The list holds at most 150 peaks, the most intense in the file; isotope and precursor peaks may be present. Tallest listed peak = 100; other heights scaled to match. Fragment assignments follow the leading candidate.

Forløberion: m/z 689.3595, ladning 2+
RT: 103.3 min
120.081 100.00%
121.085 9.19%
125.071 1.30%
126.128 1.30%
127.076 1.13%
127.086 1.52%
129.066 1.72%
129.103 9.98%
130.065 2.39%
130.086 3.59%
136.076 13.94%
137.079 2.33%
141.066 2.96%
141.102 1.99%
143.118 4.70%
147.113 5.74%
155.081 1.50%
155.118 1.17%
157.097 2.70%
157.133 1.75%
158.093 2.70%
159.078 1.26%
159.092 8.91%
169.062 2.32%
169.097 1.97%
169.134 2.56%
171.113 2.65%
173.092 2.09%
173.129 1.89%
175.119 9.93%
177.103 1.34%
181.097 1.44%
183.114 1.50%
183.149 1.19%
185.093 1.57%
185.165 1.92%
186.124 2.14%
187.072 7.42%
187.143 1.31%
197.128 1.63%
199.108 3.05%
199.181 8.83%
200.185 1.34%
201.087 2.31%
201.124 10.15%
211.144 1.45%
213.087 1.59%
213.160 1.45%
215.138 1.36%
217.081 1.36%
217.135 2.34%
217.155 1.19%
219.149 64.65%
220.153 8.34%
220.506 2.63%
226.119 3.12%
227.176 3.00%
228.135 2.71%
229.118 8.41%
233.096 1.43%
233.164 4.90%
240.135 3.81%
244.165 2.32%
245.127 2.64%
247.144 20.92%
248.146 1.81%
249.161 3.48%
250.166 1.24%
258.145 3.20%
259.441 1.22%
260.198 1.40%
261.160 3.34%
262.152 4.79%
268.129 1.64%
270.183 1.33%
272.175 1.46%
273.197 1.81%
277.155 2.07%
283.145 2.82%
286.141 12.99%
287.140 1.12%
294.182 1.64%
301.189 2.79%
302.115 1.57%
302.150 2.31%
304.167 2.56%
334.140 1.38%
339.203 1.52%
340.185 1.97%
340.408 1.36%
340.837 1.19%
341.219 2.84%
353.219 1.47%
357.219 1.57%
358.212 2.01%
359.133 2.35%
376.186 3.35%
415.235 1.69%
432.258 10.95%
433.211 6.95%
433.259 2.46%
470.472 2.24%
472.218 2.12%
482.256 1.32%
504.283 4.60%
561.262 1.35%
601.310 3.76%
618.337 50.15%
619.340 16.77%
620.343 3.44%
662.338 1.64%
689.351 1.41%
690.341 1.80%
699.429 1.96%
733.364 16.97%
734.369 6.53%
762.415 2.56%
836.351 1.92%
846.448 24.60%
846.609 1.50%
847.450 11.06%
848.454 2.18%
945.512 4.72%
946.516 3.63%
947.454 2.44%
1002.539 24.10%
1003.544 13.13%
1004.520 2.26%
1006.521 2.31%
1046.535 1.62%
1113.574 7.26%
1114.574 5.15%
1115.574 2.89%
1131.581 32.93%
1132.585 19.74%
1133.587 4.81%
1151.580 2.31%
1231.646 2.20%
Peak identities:
| m/z | ion |
|---|---|
| 175.119 | y1 |
| 262.152 | y2 |
| 432.258 | y4 |
| 618.337 | y5 |
| 733.364 | y6 |
| 846.448 | y7 |
| 945.512 | y8 |
| 1002.539 | y9 |
| 1131.581 | y10 |
| 247.144 | b2 |
| 376.186 | b3 |
| 433.211 | b4 |
| 158.093 | y1-NH3 |
| 245.127 | y2-NH3 |
| 358.212 | y3-NH3 |
| 415.235 | y4-NH3 |
| 601.310 | y5-NH3 |
| 1113.574 | y10-H2O |
| 219.149 | a2 |
| 129.103 | int(GV-CO) |
| 143.118 | int(GL-CO) |
| 157.097 | int(GV) |
| 159.078 | int(EG-CO) |
| 169.062 | int(EG-H2O) |
| 171.113 | int(GL) |
| 173.129 | int(LS-CO) |
| 183.114 | int(LS-H2O) |
| 185.165 | int(VI-CO) |
| 187.072 | int(EG) |
| 201.124 | int(LS) |
| 213.160 | int(VI) |
| 229.118 | int(VE) |
| 240.135 | int(GLS-H2O) |
| 258.145 | int(GLS) |
| 268.129 | int(VEG-H2O) |
| 270.183 | int(GVI) |
| 286.141 | int(VEG) |
| 302.115 | int(DW) |
| 359.133 | int(DWG) |
| 472.218 | int(IDWG) |
| 120.081 | F immonium |
| 159.092 | W immonium |
| 121.085 | F immonium iso1 |
| 220.153 | a2 iso1 |
| 248.146 | b2 iso1 |
| 433.259 | y4 iso1 |
| 619.340 | y5 iso1 |
| 620.343 | y5 iso2 |
| 734.369 | y6 iso1 |
| 847.450 | y7 iso1 |
| 848.454 | y7 iso2 |
| 946.516 | y8 iso1 |
| 1003.544 | y9 iso1 |
| 1114.574 | y10-H2O iso1 |
| 1115.574 | y10-H2O iso2 |
| 1132.585 | y10 iso1 |
| 1133.587 | y10 iso2 |
Leading candidate: FVEGVIDWGLSR - 0.99
Calculated mass: 1376.7089 Da; Precursor mass error: -3.2 ppm; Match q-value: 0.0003

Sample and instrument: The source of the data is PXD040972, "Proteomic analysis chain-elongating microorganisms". The sample: organism: Clostridium kluyveri-dominated enrichment culture; material: cell pellet; medium: mineral medium. Proteins were digested with trypsin. Instrument: Q Exactive; fragmentation: HCD.